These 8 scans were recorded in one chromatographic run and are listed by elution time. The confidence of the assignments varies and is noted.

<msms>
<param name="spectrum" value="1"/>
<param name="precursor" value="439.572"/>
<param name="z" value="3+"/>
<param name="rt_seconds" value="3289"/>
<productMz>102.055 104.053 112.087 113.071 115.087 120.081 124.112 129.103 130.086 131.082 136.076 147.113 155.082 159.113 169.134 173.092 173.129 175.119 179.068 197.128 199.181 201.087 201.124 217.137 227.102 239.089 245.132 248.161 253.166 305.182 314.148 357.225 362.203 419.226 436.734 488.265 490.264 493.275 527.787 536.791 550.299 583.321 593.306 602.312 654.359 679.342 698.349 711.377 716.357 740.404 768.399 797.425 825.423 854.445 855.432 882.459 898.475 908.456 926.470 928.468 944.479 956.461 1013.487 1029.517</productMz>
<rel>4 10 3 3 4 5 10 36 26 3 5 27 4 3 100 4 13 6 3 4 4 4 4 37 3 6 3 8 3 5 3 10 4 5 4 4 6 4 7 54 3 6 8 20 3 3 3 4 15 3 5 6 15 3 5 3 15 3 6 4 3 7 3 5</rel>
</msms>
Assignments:
  147.113 y1+ +K
  419.226 y5+
  716.357 y8+ +PE[+14.0157]G
  436.734 y9++ +R
  493.275 y10++ +L
  536.791 y11++ +S
  602.312 y12++ +M
  245.132 b2+ +LM
  898.475 b8+
  129.103 y1-H2O+
  130.086 y1-NH3+
  201.124 y2-NH3+
  698.349 y8-H2O+
  854.445 y9-H2O+
  855.432 y9-NH3+
  527.787 y11-H2O++
  593.306 y12-H2O++
  217.137 a2+
  173.092 int E[+14.0157]G-CO
  201.087 int E[+14.0157]G
  357.225 int SLR
  488.265 int MSLR
  104.053 M immonium
  112.087 R-NH3 immonium
Putative peptide: LMSLRPE[+14.0157]GSGGAK
Chance of being right: 50%
Also possible: none of these - 50%

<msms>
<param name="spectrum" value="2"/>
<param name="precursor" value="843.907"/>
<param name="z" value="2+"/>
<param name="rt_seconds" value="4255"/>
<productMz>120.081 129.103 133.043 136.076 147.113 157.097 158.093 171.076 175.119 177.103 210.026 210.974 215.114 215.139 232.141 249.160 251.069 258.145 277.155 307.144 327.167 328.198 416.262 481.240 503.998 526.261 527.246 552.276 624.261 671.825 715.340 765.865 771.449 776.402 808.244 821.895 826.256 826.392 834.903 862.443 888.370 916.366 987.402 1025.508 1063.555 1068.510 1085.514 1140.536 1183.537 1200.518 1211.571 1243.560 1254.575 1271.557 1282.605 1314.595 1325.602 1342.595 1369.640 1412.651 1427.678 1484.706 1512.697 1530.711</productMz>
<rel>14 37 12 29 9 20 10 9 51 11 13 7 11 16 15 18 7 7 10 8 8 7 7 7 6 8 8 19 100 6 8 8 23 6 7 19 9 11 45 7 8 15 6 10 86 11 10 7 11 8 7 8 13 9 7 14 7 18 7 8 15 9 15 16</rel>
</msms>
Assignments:
  175.119 y1+ +R
  232.141 y2+ +G
  416.262 y4+ +AL
  771.449 y8+
  1063.555 y10+ +YE
  671.825 y13++ +AAD[+21.9819]
  715.340 y14++ +S
  1530.711 y15+ +T
  765.865 y15++
  157.097 b2+ +GV
  258.145 b3+ +T
  624.261 b7+
  916.366 b9+ +YE
  987.402 b10+ +A
  1200.518 b12+ +VN
  1271.557 b13+ +A
  1342.595 b14+ +A
  1512.697 b16+ +LG
  158.093 y1-NH3+
  215.114 y2-NH3+
  328.198 y3-NH3+
  1183.537 y11-NH3+
  1254.575 y12-NH3+
  1325.602 y13-NH3+
  1412.651 y14-NH3+
  327.167 b4-H2O+
  129.103 a2+
  888.370 a9+
  1243.560 a13+
  1314.595 a14+
  1484.706 a16+
  834.903 precursor-H2O++
  136.076 Y immonium
Putative peptide: GVTSAADYEAVNAALGR plus a sodium ion in place of a proton (+21.982 Da), site not determined
Chance of being right: 45%
Also possible: GVTSAADYEAVNAAIGR, carrying a sodium ion in place of a proton (+21.982 Da) at an undetermined site - 45%
Mass alone cannot separate the I and L versions.

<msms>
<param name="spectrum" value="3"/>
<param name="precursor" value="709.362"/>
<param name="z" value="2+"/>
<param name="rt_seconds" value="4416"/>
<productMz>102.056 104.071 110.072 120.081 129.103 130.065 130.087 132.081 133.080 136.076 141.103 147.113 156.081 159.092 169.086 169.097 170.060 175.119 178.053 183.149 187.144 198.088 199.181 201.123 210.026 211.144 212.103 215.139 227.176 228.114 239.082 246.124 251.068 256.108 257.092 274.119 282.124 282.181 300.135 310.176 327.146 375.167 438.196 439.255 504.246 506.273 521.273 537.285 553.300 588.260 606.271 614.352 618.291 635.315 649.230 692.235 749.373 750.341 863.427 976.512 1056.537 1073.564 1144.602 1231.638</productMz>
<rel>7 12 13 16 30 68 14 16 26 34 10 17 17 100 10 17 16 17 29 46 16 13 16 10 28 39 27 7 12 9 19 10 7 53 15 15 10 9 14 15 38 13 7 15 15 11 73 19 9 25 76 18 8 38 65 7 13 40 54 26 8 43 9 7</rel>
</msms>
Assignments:
  147.113 y1+ +K
  521.273 y4+ +P[+15.9949]NF
  635.315 y5+ +N
  750.341 y6+ +D
  863.427 y7+ +I
  976.512 y8+ +L
  1073.564 y9+ +P
  537.285 y9++
  1144.602 y10+ +A
  1231.638 y11+ +S
  274.119 b2+ +WS
  129.103 y1-H2O+
  130.087 y1-NH3+
  504.246 y4-NH3+
  618.291 y5-NH3+
  1056.537 y9-NH3+
  256.108 b2-H2O+
  327.146 b3-H2O+
  246.124 a2+
  141.103 int AP-CO
  169.097 int AP
  183.149 int PL-CO
  199.181 int LI-CO
  211.144 int PL
  227.176 int LI
  282.181 int APL
  375.167 int P[+15.9949]NF
  439.255 int PLID
  553.300 int PLIDN
  120.081 F immonium
  159.092 W immonium
Putative peptide: WSAPLIDNP[+15.9949]NFK
Chance of being right: 50%
Also possible: none of these - 50%

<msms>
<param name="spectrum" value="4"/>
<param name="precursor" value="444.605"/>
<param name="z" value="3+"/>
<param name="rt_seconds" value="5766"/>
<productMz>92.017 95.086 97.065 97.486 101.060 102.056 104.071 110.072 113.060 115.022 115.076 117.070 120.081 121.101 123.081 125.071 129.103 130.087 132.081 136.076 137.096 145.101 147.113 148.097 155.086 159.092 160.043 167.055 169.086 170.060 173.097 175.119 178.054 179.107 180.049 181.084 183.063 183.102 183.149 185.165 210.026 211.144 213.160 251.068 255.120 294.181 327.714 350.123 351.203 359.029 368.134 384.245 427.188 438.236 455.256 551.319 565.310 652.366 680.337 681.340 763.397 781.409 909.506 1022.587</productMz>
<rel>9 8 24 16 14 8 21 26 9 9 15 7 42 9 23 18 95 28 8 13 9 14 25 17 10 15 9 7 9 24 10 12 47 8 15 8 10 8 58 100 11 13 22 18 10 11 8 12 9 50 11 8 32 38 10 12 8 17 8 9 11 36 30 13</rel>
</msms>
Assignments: no assignments
Putative peptide: none found

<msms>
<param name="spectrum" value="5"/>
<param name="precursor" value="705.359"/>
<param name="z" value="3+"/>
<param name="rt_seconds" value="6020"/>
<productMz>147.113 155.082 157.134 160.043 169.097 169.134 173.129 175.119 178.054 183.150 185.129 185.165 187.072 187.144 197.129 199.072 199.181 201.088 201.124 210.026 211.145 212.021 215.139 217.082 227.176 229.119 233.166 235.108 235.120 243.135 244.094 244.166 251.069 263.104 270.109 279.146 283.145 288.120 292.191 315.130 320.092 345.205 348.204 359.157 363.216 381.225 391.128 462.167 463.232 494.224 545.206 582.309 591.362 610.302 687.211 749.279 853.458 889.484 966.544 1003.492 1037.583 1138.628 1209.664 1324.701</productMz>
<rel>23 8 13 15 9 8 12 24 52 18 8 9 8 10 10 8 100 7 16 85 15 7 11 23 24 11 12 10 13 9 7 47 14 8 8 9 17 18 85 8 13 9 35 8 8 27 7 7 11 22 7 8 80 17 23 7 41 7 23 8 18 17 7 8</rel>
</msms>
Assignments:
  147.113 y1+ +K
  244.166 y2+ +P
  381.225 y3+ +H
  591.362 y5+ +PI
  853.458 y7+ +FD
  966.544 y8+ +I
  1037.583 y9+ +A
  1138.628 y10+ +T
  1209.664 y11+ +A
  1324.701 y12+ +D
  227.176 b2+ +LI
  363.216 y3-H2O+
  199.181 a2+
  270.109 int TDA-H2O
  288.120 int TDA
  315.130 int DAAG
  320.092 int GM[+15.9949]D
  348.204 int PIH
  359.157 int TDAA
  391.128 int AGM[+15.9949]D
  463.232 int DPIH
Putative peptide: LITDAAGM[+15.9949]DATAIFDPIHPK as its M+1 isotope
Chance of being right: 99%
Monoisotopic mass: 2112.0561 Da
Explained intensity: 44%

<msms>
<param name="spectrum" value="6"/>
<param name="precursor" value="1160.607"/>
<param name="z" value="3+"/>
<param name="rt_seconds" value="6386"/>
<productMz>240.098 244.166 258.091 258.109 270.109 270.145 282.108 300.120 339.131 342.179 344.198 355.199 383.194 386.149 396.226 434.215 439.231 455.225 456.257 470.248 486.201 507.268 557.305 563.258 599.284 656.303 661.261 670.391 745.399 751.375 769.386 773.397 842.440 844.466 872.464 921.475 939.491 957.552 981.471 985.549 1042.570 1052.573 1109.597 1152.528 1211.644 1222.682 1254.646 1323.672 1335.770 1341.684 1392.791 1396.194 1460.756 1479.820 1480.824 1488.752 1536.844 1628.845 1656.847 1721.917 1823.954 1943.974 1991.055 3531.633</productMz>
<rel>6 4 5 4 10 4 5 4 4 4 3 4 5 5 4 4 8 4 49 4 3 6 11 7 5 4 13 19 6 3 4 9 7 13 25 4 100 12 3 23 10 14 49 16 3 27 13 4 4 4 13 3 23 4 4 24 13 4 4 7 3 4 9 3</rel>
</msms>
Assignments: no assignments
Putative peptide: no reliable match

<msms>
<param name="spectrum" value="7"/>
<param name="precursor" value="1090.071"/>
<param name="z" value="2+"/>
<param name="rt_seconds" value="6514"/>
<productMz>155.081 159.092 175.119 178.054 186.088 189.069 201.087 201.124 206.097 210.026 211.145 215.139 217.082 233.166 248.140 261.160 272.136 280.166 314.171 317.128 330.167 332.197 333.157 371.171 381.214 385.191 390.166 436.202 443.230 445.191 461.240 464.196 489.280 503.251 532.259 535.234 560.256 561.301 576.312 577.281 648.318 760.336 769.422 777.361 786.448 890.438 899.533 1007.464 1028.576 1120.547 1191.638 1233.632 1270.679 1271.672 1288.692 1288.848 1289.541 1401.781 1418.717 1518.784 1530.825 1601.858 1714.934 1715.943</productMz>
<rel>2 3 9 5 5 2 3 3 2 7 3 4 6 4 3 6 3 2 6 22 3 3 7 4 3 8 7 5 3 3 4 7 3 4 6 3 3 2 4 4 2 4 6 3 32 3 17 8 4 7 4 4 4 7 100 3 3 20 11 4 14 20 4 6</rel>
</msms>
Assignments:
  175.119 y1+ +R
  489.280 y4+ +TVN
  576.312 y5+ +S
  786.448 y7+ +PL
  899.533 y8+ +I
  1028.576 y9+ +E
  1191.638 y10+ +Y
  1288.692 y11+ +P
  1401.781 y12+ +L
  1530.825 y13+ +E
  1601.858 y14+ +A
  1714.934 y15+ +I
  189.069 b2+ +MG
  317.128 b3+ +Q
  464.196 b4+ +F
  577.281 b5+ +I
  648.318 b6+ +A
  777.361 b7+ +E
  890.438 b8+ +L
  272.136 y2-NH3+
  769.422 y7-NH3+
  1270.679 y11-H2O+
  1271.672 y11-NH3+
  560.256 b5-NH3+
  760.336 b7-NH3+
  436.202 a4+
  186.088 int GQ
  201.087 int AE
  201.124 int LS
  211.145 int LP
  233.166 int FI-CO
  261.160 int FI
  314.171 int IAE
  332.197 int FIA
  333.157 int GQF
  390.166 int PYE
  461.240 int FIAE
  503.251 int ELPY
  1715.943 y15+ 13C
Putative peptide: MGQFIAELPYEIPLSTVNR as its M+1 isotope
Chance of being right: 99%
Monoisotopic mass: 2177.1191 Da
Explained intensity: 77%

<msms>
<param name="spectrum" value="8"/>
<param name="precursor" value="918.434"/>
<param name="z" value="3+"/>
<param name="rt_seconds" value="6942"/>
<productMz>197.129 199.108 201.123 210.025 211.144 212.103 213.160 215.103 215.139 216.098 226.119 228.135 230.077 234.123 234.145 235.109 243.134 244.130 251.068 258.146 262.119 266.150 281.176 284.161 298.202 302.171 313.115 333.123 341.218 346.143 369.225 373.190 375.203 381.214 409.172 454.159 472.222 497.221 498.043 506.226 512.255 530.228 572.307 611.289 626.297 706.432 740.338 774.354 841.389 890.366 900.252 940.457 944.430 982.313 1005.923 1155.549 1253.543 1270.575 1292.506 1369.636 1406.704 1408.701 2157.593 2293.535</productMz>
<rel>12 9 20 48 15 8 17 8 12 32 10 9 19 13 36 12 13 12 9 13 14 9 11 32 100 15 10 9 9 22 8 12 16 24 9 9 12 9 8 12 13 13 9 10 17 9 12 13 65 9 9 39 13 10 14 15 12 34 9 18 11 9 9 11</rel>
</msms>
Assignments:
  234.145 y2+ +SK
  381.214 y3+ +F
  512.255 y4+ +M
  626.297 y5+ +N
  740.338 y6+ +N
  841.389 y7+ +T
  940.457 y8+ +V
  1155.549 y10+ +SQ
  1270.575 y11+ +D
  1369.636 y12+ +V
  302.171 b3+ +TTV
  284.161 b3-H2O+
  530.228 b5-H2O+
  333.123 int NSM
  341.218 int AGIV
  346.143 int VMD
  373.190 int MAGI
Putative peptide: TTVMDVYNSMAGIVDSQVTNNMFSK as its M+1 isotope
Chance of being right: 90%
Monoisotopic mass: 2751.2554 Da
Explained intensity: 36%

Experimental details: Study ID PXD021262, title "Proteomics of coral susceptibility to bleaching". enzyme=trypsin. The instrument was Q Exactive, and the fragmentation method was HCD.